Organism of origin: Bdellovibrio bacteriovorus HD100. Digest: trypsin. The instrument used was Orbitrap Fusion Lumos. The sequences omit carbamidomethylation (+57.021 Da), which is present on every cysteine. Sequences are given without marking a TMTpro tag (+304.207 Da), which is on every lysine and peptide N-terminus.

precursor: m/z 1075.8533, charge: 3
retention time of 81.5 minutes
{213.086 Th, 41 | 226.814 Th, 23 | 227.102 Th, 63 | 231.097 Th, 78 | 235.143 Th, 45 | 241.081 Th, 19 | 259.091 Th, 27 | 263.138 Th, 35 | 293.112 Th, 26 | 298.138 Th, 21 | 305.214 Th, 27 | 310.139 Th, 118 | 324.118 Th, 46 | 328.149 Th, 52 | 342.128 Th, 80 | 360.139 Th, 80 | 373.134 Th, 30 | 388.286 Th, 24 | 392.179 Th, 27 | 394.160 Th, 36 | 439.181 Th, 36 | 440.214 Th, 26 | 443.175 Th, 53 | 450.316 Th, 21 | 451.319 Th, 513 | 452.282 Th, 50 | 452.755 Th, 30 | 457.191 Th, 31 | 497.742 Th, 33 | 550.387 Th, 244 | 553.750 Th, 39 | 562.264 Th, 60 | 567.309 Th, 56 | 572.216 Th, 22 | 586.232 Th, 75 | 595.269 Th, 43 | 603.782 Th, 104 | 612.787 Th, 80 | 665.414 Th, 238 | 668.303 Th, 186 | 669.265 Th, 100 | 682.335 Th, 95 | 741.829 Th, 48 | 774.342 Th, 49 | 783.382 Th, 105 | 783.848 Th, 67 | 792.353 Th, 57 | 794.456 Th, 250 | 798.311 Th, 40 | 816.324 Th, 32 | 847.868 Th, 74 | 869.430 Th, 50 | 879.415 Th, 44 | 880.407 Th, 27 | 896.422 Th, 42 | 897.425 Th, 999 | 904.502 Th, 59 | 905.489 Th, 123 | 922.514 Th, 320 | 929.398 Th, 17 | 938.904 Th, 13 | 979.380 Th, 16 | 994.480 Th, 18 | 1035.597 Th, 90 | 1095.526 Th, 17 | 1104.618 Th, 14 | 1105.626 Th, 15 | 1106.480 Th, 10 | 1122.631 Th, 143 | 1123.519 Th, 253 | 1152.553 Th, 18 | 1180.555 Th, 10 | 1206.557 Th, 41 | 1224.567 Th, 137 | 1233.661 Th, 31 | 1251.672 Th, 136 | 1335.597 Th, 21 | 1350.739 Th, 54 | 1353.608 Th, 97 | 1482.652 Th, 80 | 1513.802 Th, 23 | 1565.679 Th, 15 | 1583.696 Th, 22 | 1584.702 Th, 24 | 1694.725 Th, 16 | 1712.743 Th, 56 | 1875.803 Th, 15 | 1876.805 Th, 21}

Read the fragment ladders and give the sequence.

The precursor has m/z 1075.8533 and charge 3+, which gives a neutral mass of 3224.538 Da.

y ions, from the C-terminus, starting at water plus a proton (19.018):
y1 451.319: +432.301 = K(+304.21)
y2 550.387: +99.068 = V
y3 665.414: +115.027 = D
y4 794.456: +129.042 = E
y5 922.514: +128.058 = Q
y6 1035.597: +113.083 = L/I
y7 1122.631: +87.034 = S
y8 1251.672: +129.041 = E
y9 1350.739: +99.067 = V
y10 1513.802: +163.063 = Y
Step from the final y ion to the whole peptide (MH+): 1711.74 = an unread stretch

From the N-terminus, the b series, with one proton (1.007) as its origin:
b1 452.282: +451.275 = F with the terminal +304.21
b2 567.309: +115.027 = D
b3 682.335: +115.026 = D
b4 783.382: +101.047 = T
b5 897.425: +114.043 = N
b6 994.480: +97.055 = P
b7 1123.519: +129.039 = E
b8 1224.567: +101.048 = T
b9 1353.608: +129.041 = E
b10 1482.652: +129.044 = E
b11 1583.696: +101.044 = T
b12 1712.743: +129.047 = E
b13 1875.803: +163.060 = Y

Record: peptide FDDTNPETEETEYVESIQEDVK, matched; mass 3224.538 Da, calculated. These steps cannot tell L from I.

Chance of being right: 0.99
Fragment matches:
- int(ET-18), 213.086
- int(PE), 227.102
- int(ET), 231.097
- int(YV-28), 235.143
- int(EE-18), 241.081
- int(EE), 259.091
- int(YV), 263.138
- int(EY), 293.112
- intact tag, 305.214
- int(PET-18), 310.139
- int(PET), 328.149
- int(ETE-18), 342.128
- int(ETE), 360.139
- int(QED), 373.134
- int(EYV), 392.179
- int(TEY), 394.160
- y1, 451.319
- b1, 452.282
- y5-18^2, 452.755
- int(PETE), 457.191
- y2, 550.387
- b2, 567.309
- int(PETEE), 586.232
- y3, 665.414
- b3, 682.335
- b4, 783.382
- y4, 794.456
- a5, 869.430
- b5-18, 879.415
- b5, 897.425
- y5-18, 904.502
- y5-17, 905.489
- y5, 922.514
- b6, 994.480
- y6, 1035.597
- a7, 1095.526
- y7-18, 1104.618
- y7-18+i, 1105.626
- y7, 1122.631
- b7, 1123.519
- b8-18, 1206.557
- b8, 1224.567
- y8-18, 1233.661
- y8, 1251.672
- b9-18, 1335.597
- y9, 1350.739
- b9, 1353.608
- b10, 1482.652
- y10, 1513.802
- b11-18, 1565.679
- b11, 1583.696
- b11+i, 1584.702
- b12-18, 1694.725
- b12, 1712.743
- b13, 1875.803
- b13+i, 1876.805